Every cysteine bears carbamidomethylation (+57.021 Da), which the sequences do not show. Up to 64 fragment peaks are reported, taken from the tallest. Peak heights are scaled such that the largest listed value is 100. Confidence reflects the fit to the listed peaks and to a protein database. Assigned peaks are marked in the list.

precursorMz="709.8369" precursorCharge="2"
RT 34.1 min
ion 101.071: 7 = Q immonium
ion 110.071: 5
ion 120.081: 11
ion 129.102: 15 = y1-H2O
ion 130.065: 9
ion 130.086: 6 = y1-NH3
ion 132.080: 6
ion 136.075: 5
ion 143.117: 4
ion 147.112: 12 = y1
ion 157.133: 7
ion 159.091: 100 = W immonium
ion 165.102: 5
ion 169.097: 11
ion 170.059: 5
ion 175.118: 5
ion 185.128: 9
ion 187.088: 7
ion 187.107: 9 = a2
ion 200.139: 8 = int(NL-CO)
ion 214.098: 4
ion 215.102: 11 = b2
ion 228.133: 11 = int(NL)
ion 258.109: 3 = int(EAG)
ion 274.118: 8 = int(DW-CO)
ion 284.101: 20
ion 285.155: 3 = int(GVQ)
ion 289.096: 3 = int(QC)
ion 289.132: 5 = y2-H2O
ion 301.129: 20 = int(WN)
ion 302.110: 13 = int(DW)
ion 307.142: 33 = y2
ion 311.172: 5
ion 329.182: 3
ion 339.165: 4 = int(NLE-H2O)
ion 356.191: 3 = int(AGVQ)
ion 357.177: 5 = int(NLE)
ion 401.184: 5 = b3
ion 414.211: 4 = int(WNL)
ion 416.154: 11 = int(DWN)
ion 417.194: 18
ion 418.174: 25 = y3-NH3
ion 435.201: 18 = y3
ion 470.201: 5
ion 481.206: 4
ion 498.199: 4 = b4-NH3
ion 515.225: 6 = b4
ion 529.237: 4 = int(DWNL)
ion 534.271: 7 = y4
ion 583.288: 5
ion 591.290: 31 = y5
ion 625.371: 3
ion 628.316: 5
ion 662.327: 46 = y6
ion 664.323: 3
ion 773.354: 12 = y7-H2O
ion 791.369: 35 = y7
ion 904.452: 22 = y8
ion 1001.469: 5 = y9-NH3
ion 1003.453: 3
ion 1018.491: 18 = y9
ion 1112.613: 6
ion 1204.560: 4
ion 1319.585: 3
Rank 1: VDWNLEAGVQCK
Probability: 99%
Modified residues: only the fixed ones; Formula: C61H95N17O20S; Precursor mass error: -4.8 ppm; Bond coverage: 10 of 11; Protein's organism: Homo sapiens

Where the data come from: The analysed material came from Homo sapiens. Sample conditions: run type: fraction series; strain: HCCLM3; material: cells; health: hepatocellular carcinoma; method: Q Exactive, data-dependent LC-MS/MS. Fragmentation mode: HCD.